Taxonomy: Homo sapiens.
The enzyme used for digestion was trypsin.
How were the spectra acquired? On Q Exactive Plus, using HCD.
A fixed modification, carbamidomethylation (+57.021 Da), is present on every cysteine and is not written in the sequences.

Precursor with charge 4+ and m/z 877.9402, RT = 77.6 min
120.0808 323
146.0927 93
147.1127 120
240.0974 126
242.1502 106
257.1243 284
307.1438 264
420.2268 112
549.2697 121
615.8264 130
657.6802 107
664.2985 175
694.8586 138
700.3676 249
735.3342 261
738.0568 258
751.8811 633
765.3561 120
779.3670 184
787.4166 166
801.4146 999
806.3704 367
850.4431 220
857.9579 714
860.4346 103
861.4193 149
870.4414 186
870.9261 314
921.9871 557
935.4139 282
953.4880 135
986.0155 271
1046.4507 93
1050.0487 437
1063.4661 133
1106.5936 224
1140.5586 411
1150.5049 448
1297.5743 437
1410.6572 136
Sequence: (-17.03)-QRLELCAVHALNNVLQQQLFSQEAADEICK
Reliability: 99%
Next best: nothing close
PTMs: cyclisation to pyroglutamate on the N-terminus | Formula: C150H242N44O49S2 | Theoretical neutral mass: 3507.7239 Da | Share of listed intensity explained: 79% | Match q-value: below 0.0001 | From protein: Josephin-2 (JOSD2, Q8TAC2) | Order not fixed by the main ion series: Q1-V8, H9-N12
Assigned peaks: 120.0808 (imm. F); 147.1127 (y1+); 242.1502 (internal LQ); 257.1243 (internal QQ); 307.1438 (y2+); 420.2268 (y3+); 549.2697 (y4+); 657.6802 (b17+++); 664.2985 (y5+); 694.8586 (b12++); 700.3676 (b18+++); 735.3342 (y6+); 738.0568 (b19+++); 751.8811 (b13++); 801.4146 (b14++); 806.3704 (y7+); 857.9579 (b15++); 921.9871 (b16++); 935.4139 (y8+); 953.4880 (b8+); 986.0155 (b17++); 1046.4507 (y9-NH3+); 1050.0487 (b18++); 1063.4661 (y9+); 1106.5936 (b19++); 1150.5049 (y10+); 1297.5743 (y11+); 1410.6572 (y12+)